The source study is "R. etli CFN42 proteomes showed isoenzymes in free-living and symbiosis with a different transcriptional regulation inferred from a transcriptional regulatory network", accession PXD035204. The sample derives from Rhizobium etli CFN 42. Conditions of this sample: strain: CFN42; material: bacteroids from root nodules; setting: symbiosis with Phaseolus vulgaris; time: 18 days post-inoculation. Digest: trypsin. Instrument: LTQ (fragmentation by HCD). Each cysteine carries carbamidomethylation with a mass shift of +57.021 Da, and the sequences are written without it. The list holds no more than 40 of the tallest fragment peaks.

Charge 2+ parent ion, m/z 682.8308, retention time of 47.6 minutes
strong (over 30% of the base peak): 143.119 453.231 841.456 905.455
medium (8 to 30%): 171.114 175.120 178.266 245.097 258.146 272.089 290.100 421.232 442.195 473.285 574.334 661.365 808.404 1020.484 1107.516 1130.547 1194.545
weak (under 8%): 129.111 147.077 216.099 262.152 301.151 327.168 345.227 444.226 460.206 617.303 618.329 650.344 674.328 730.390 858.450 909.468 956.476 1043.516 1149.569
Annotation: 453.231 y9++, 905.455 y9, 841.456 y9-CH4SO, 143.119 a2, 661.365 y7, 171.114 b2, 1194.545 y12, 272.089 internal-SSD-H2O, 258.146 b3, 1020.484 y10, 175.120 y1, 1107.516 y11, 473.285 y5, 290.100 internal-SSD, 574.334 y6, 245.097 internal-PM[+15.9949], 1130.547 y12-CH4SO, 421.232 y9-CH4SO++, 442.195 b5-H2O, 808.404 y8, 444.226 y9-H2O++, 460.206 b5, 345.227 y3, 327.168 b4-H2O, 1043.516 y11-CH4SO, 301.151 internal-TGAA
What it could be:
1. GISSDPM[+15.9949]STGAAVR (near certain)
Explained intensity: 85%
Backbone bonds with an ion: 10 of 13
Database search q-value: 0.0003